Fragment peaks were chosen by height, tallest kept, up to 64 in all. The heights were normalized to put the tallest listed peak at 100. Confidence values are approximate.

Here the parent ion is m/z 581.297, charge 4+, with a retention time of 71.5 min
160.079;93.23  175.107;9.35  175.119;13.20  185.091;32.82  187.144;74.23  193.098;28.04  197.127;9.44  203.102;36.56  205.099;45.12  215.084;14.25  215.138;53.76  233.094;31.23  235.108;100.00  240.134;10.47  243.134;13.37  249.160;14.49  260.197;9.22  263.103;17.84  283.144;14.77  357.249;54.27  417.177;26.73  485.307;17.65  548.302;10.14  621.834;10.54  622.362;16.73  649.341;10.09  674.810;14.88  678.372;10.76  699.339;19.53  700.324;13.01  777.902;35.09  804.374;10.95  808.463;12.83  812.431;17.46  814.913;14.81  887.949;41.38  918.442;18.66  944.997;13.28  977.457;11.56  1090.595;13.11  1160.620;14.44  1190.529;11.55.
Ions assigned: 205.099 -> a2 | 215.084 -> b2-H2O | 233.094 -> b2 | 260.197 -> y2 | 357.249 -> y3 | 417.177 -> b4-H2O | 485.307 -> y5 | 622.362 -> y6 | 649.341 -> y13++ | 777.902 -> y16++ | 808.463 -> y8 | 887.949 -> y18++ | 1160.620 -> y12
Proposed peptide: MTTTIGYGSLHAGSHSVHGAPLK
Conf.: 90%
PTMs: none | Formula: C101H160N30O31S | Theoretical neutral mass: 2321.1586 Da | Share of listed intensity explained: 32% | Bond coverage: 10 of 22 | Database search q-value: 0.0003 | Taxon: Saccharomyces cerevisiae | Precursor neutral mass: 2321.159 Da | Order not shown by the fragments: M1-T2, T3-I5, G6-Y7, G8-L10, A12-H15, S16-V17, G19-A20, L22-K23

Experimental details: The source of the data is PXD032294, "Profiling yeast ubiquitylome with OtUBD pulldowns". The sample derives from Saccharomyces cerevisiae. Sample details: material: whole cell lysate, affinity pulldown eluate; medium: YPD; time: mid-exponential phase. Proteolysis: trypsin. Instrument: Q Exactive.